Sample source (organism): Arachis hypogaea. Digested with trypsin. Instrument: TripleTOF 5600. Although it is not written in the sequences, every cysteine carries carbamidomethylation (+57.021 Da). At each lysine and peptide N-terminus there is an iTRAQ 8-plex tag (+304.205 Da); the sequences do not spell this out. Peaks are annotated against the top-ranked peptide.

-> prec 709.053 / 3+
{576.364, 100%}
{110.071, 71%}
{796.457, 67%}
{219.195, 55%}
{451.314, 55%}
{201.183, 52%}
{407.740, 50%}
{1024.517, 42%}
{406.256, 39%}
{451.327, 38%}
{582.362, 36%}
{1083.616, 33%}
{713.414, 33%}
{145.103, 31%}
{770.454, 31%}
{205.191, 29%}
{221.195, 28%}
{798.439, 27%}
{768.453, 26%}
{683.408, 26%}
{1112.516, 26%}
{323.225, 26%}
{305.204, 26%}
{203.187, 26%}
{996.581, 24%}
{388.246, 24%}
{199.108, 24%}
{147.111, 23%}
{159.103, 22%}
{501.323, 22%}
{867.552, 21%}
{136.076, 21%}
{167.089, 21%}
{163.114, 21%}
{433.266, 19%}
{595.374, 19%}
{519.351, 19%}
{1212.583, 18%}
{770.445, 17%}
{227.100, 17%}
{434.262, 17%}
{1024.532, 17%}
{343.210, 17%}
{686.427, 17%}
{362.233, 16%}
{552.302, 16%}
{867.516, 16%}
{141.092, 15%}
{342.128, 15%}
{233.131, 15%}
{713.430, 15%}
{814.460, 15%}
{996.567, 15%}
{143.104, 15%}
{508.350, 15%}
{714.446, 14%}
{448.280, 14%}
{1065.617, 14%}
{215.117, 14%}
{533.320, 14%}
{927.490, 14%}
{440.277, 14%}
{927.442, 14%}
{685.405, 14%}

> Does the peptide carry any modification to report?
No, none to report.

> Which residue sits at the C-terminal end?
K, lysine.

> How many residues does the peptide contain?
Length: 14 residues.

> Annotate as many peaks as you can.
110.07 imm H; 342.13 int. PED; 406.26 b1; 407.74 b5^2; 451.31 y1; 519.35 b2; 576.36 b3; 582.36 y2; 683.41 y3; 713.43 b4; 796.46 b5-H2O; 798.44 y4; 814.46 b5; 927.49 y5; 996.58 b7-H2O; 1024.53 y6; 1083.62 b8-H2O

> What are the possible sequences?
TIGHTVTSPEDTMK [99%]

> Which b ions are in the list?
b1, b2, b3, b4 and b5.

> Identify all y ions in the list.
y1, y2, y3, y4, y5 and y6.

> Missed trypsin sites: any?
No missed cleavages.